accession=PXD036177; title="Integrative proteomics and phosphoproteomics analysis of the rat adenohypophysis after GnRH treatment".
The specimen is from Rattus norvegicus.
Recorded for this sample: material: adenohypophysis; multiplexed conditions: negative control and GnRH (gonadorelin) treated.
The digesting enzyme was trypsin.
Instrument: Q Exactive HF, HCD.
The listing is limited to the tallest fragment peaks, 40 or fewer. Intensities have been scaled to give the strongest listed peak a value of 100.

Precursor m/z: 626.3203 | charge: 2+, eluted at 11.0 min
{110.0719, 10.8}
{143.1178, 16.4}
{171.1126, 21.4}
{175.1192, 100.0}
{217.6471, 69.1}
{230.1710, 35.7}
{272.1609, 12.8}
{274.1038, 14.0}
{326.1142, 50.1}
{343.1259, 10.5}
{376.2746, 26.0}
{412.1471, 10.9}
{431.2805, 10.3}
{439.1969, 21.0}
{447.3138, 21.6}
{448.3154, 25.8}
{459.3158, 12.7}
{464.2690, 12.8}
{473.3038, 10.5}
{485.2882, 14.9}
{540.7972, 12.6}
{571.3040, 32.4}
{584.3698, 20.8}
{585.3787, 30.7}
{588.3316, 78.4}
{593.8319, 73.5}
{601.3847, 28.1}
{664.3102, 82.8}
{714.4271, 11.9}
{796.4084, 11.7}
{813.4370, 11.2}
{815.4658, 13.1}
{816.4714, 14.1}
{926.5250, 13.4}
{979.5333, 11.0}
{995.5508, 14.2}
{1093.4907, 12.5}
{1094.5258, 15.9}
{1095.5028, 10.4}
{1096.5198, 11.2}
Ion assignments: 175.1192 [y1+] | 326.1142 [y2+] | 439.1969 [y3+] | 664.3102 [y5+] | 473.3038 [b2+] | 588.3316 [b3+] | 813.4370 [b5+] | 926.5250 [b6+] | 571.3040 [b3-NH3+] | 796.4084 [b5-NH3+] | 230.1710 [tag ion]
Possible identities:
1. (+229.16)-SRDPQLC(+47.98)R, probability 0.90
Modified residues: a TMT 6/10/11-plex tag on the N-terminus and trioxidation on C7
Chemical formula: C46[13C]4H87N16[15N]O18S
Precursor error: +1.6 ppm
Intensity explained: 44%
Bonds covered: 5 of 7
Protein match: Nuclear protein localization protein 4 homolog (Nploc4, Q9ES54)
Location: 124-131
Residues the ladder does not order: S1-R2, P4-Q5